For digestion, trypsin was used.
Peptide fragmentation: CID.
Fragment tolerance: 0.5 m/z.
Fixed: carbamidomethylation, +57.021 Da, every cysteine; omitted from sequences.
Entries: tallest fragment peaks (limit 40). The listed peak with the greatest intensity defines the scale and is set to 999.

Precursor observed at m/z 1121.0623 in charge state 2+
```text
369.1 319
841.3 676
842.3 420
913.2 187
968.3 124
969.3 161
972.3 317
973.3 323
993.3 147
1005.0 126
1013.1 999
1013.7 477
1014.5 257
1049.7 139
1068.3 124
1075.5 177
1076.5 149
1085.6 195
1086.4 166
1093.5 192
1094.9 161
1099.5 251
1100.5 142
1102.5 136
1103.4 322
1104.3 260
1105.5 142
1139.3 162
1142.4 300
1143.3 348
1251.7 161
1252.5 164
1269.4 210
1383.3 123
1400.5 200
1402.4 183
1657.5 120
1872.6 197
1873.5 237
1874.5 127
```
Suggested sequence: ESPGGPWQFIGLMPLFDPPR
Conf.: 90%
Molecular formula: C106H153N25O27S
Calculated mass: 2240.1088 Da
Explained intensity: 57%
Bonds covered: 7 of 19
Precursor neutral mass: 2240.110 Da
Fragment annotation: 1013.1 is y18^2 | 841.3 is y7 | 842.3 is y7 13C | 369.1 is y3 | 972.3 is y8 | 1142.4 is y10 | 1099.5 is b10 | 1873.5 is b17 13C | 1269.4 is b12 | 1400.5 is b13 | 1872.6 is b17 | 1085.6 is y9 | 1402.4 is y12 | 1252.5 is b12-NH3 | 1139.3 is b11-NH3 | 969.3 is b9-NH3 | 1100.5 is b10 13C | 1068.3 is y9-NH3 | 968.3 is b9-H2O | 1383.3 is b13-NH3